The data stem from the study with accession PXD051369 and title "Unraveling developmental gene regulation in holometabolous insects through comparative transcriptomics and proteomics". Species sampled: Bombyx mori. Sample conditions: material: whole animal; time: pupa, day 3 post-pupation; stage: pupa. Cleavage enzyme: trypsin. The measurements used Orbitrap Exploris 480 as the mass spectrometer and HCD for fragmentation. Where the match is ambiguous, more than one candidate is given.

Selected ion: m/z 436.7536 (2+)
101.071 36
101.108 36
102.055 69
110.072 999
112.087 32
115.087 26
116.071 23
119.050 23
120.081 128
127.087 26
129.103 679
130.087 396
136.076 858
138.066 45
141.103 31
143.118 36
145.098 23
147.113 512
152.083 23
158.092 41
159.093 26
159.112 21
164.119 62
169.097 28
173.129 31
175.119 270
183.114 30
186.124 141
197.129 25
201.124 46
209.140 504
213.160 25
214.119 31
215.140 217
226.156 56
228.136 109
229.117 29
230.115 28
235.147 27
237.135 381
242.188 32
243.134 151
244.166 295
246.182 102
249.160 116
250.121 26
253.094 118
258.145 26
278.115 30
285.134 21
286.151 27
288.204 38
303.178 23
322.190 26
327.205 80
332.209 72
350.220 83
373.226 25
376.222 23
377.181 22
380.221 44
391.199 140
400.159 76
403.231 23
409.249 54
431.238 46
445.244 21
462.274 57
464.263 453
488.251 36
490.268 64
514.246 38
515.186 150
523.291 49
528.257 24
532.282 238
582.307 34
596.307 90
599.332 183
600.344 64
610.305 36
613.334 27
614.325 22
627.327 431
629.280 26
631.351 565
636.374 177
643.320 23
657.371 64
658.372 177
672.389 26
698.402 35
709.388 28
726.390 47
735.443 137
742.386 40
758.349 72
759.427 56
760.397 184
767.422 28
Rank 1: HVLNYVK
Match probability: 0.99
Mods: none; Formula: C41H65N11O10; Precursor error: +1.2 ppm; Explained intensity: 58%; Bond coverage: 6 of 6; Measured neutral mass: 871.493 Da
Peaks accounted for: 101.108 = imm. K | 110.072 = imm. H | 129.103 = y1-H2O | 130.087 = y1-NH3 | 136.076 = imm. Y | 147.113 = y1 | 209.140 = a2 | 213.160 = internal-VL | 228.136 = internal-LN | 237.135 = b2 | 246.182 = y2 | 250.121 = internal-NY-CO | 278.115 = internal-NY | 327.205 = internal-VLN | 332.209 = b3-H2O | 350.220 = b3 | 377.181 = internal-NYV | 391.199 = internal-LNY | 409.249 = y3 | 464.263 = b4 | 490.268 = internal-VLNY | 523.291 = y4 | 599.332 = a5 | 610.305 = b5-NH3 | 627.327 = b5 | 636.374 = y5 | 698.402 = a6 | 726.390 = b6 | 735.443 = y6